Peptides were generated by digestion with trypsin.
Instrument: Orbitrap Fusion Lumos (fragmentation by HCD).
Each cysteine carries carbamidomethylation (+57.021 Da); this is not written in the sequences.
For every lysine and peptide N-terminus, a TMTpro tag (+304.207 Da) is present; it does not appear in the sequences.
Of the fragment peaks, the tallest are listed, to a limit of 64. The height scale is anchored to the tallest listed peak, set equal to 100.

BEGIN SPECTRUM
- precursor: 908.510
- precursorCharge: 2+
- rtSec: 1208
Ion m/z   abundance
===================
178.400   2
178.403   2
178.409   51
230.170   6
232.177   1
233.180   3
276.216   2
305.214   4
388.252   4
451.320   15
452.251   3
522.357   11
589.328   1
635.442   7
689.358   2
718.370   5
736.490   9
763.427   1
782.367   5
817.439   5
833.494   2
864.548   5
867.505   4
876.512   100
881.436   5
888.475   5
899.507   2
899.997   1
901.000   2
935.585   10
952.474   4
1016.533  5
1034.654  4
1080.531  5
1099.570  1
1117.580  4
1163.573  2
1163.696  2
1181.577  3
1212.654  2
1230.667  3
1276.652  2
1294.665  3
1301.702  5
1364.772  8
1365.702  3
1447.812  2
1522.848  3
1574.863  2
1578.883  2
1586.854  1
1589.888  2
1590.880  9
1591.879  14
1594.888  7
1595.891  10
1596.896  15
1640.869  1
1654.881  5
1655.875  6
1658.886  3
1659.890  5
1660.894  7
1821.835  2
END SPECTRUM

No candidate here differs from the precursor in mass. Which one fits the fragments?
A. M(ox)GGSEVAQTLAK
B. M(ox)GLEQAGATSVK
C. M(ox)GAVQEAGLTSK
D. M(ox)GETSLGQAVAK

A; M(ox)GGSEVAQTLAK.

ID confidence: secure
Peak identities:
m/z 876.512: prec-CH4SO++
m/z 451.320: y1
m/z 522.357: y2
m/z 935.585: y6
m/z 736.490: y4
m/z 1364.772: y11
m/z 635.442: y3
m/z 1016.533: b8-CH4SO
m/z 1301.702: b11-CH4SO
m/z 864.548: y5
m/z 718.370: b5-CH4SO
m/z 881.436: b6
m/z 1080.531: b8
m/z 782.367: b5
m/z 817.439: b6-CH4SO
m/z 888.475: b7-CH4SO
m/z 952.474: b7
m/z 305.214: cleaved tag
m/z 1117.580: b9-CH4SO
m/z 1034.654: y7
m/z 452.251: b1
m/z 1294.665: b10
m/z 1365.702: b11
m/z 1181.577: b9
m/z 1230.667: b10-CH4SO
m/z 1276.652: b10-H2O
m/z 899.507: prec-H2O++
m/z 1163.696: y8
m/z 1163.573: b9-H2O
m/z 899.997: prec-NH3++
m/z 589.328: b4-CH4SO